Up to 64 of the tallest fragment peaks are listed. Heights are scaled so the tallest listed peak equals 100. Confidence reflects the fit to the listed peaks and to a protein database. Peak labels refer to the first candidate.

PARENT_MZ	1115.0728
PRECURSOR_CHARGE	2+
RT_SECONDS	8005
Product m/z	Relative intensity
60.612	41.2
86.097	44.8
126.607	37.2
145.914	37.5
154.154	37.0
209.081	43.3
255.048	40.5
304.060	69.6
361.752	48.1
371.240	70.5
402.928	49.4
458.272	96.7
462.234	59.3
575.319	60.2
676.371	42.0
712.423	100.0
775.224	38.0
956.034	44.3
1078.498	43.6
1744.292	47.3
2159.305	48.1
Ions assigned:
371.240 y3
458.272 y4
676.371 y6
462.234 b4
575.319 b5
86.097 imm L/I
Top hit: LAYNILTEC[Carbamidomethyl]LAYQFASPVR
Conf.: probable, 90%
Runners-up: nothing close
PTMs: carbamidomethylation on C9
Formula: C102H157N25O29S
Calculated monoisotopic mass: 2228.1300 Da
Bonds covered: 5 of 18
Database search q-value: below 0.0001
Source protein: Fatty acid synthase subunit beta, fungi type (CNAG_02099, J9VVH4)
Protein positions: 2088-2106
Measured neutral mass: 2228.131 Da
Residues the ladder does not order: L1-N4, L6-Q13, F14-A15, P17-R19

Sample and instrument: Sample species: Cryptococcus neoformans VNI. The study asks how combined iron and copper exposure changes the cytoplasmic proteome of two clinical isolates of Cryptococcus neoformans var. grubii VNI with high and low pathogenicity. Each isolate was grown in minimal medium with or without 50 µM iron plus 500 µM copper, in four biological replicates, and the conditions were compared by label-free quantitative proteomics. Experimental condition: strain: clinical isolate 2807 (VNI); material: cytoplasmic protein extract of yeast cells; medium: minimal medium. enzyme=trypsin. Note that the instrument was Q Exactive HF.